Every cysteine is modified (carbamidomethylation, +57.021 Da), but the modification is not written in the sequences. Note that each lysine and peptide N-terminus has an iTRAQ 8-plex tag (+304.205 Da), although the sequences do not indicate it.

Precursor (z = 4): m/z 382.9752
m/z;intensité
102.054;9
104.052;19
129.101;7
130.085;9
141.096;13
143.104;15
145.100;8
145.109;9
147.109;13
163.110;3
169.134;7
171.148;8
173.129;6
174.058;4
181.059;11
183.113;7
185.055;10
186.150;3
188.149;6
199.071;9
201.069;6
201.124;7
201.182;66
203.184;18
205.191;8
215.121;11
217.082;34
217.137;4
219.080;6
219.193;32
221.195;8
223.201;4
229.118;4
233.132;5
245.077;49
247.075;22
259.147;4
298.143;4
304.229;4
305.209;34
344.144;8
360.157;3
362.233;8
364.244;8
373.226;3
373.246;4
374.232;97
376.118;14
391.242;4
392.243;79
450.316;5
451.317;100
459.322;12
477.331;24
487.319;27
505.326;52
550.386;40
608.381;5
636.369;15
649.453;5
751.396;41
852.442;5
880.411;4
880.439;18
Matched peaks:
451.317: y1 +K
550.386: y2 +V
649.453: y3 +V
392.243: b1 +S
505.326: b2 +L
636.369: b3 +M
751.396: b4 +D
880.439: b5 +E
487.319: b2-H2O
364.244: a1
477.331: a2
608.381: a3
852.442: a5
344.144: internal DEV
360.157: internal LMD
376.118: internal MDE
102.054: imm. E
104.052: imm. M
Top candidate: SLMDEVVK - 99%
PTMs: only the fixed ones
Molecular formula: C53[13C]14H117N15[15N]2O20S
Precursor error: -4.9 ppm
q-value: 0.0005
Source protein: Phosphoglycerate kinase 1 (Pgk1, P09411)
Species: Mus musculus
Residues the ladder does not order: none

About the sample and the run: Derived from Mus musculus. Experimental condition: material: cultured fibroblast cells; time: 24 h treatment; medium: DMEM with 10% fetal bovine serum; mixed in run: normal NIH-3T3 and Ras-transformed NIH-3T3 cells treated with vehicle (DMSO), geldanamycin, PU-H71 or pochoxime A. Protease for the digest: trypsin. Acquisition was done on TripleTOF 5600.